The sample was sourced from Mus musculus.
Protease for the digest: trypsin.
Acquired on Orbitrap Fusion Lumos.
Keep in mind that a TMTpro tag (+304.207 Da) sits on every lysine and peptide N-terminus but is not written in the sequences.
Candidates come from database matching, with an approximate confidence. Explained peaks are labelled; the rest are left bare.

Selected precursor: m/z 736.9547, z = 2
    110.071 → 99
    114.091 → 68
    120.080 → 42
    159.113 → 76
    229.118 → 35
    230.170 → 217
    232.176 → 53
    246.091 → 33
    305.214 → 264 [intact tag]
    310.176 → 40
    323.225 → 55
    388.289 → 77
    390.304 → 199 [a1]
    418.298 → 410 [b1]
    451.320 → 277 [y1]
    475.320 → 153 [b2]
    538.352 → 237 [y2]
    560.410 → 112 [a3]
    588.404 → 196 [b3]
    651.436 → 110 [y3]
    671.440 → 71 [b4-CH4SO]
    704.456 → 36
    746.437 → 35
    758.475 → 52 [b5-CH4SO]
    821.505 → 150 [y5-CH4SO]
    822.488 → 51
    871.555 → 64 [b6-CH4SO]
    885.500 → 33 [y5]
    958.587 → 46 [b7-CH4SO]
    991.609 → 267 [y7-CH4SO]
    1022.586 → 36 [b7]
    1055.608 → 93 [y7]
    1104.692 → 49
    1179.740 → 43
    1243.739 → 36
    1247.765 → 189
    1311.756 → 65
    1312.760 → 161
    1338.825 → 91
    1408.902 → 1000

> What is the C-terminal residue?
K = lysine.

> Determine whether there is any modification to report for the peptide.
Yes. What should be reported: oxidation on M4.

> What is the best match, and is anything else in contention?
- IGLM(+15.99)SLSK (confident, 99%)

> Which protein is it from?
Utrophin (Utrn, E9Q6R7), residues 2956 to 2963.

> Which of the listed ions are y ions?
y1, y2, y3, y5 and y7.

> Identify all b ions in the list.
b1, b2, b3 and b7.